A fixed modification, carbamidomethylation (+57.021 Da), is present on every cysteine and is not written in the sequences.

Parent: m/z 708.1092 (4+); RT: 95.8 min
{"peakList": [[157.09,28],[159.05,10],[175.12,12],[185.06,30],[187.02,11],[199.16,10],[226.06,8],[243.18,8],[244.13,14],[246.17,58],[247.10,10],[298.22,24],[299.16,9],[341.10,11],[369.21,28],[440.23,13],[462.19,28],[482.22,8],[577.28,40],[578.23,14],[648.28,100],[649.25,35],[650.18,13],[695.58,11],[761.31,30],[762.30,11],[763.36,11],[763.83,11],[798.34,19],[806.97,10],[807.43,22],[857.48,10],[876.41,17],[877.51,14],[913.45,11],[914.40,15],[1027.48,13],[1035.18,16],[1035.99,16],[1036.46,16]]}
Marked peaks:
| m/z | ion |
|---|---|
| 648.28 | y6 |
| 246.17 | y2 |
| 577.28 | y5 |
| 649.25 | y6 isotope |
| 761.31 | y7 |
| 185.06 | b2 |
| 462.19 | y4 |
| 369.21 | b4 |
| 157.09 | a2 or y1-H2O |
| 298.22 | b3 |
| 876.41 | y8 |
| 1035.18 | b19(2+) |
| 578.23 | y5 isotope |
| 175.12 | y1 |
| 763.83 | b14(2+) |
| 762.30 | y7 isotope |
| 913.45 | b17(2+) |
| 806.97 | b15(2+) |
| 482.22 | b5 |
Best candidate: ALLALAKGDRCQDLSVNQDLADTDAR
Reliability: 0.99
Modified residues: only the fixed ones; Molecular formula: C116H197N37O43S; Calculated mass: 2828.4087 Da; Precursor error: -0.3 ppm; Bond coverage: 14 of 25; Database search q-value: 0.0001; Source protein: Annexin A1 (Anxa1, P10107); Position in protein: 179-204; Organism: Mus musculus; Measured neutral mass: 2828.408 Da

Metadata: The sample was taken from Mus musculus. Peptides were generated by digestion with trypsin. Fragment masses are of low resolution, good to about 0.5 m/z.